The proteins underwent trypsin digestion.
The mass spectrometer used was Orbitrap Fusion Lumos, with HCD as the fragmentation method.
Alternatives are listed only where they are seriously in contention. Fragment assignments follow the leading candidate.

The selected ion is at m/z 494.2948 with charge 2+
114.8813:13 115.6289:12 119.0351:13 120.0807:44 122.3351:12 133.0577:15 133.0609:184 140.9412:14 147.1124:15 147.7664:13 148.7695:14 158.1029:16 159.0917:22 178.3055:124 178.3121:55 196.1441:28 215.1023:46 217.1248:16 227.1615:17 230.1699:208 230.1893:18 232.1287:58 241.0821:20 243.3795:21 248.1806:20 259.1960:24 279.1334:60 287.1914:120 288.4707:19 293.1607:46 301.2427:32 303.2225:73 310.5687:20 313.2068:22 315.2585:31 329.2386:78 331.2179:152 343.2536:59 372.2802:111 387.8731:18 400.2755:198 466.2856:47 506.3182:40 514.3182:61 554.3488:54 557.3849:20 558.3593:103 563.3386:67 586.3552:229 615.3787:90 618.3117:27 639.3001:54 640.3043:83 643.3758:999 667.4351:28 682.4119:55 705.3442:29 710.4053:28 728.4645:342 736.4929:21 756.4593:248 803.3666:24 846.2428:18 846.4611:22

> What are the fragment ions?
133.0609: y1 +N
232.1287: y2 +V
287.1914: b1 +[TMT6plex]-G
400.2755: b2 +L
586.3552: b3 +W
643.3758: b4 +G
756.4593: b5 +L
215.1023: y2-NH3
259.1960: a1
372.2802: a2
558.3593: a3
615.3787: a4
728.4645: a5
159.0917: Imm-W
230.1699: whole tag

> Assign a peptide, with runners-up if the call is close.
{"[TMT6plex]-GLWGLVN": "98%"}

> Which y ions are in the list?
y1 and y2.

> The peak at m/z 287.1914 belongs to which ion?
That's b1 at m/z 287.1914, in other words the first residue (G), charge 1+.

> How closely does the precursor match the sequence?
Computed m/z 494.2949, giving -0.2 ppm error.

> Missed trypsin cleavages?
Missed sites: 0.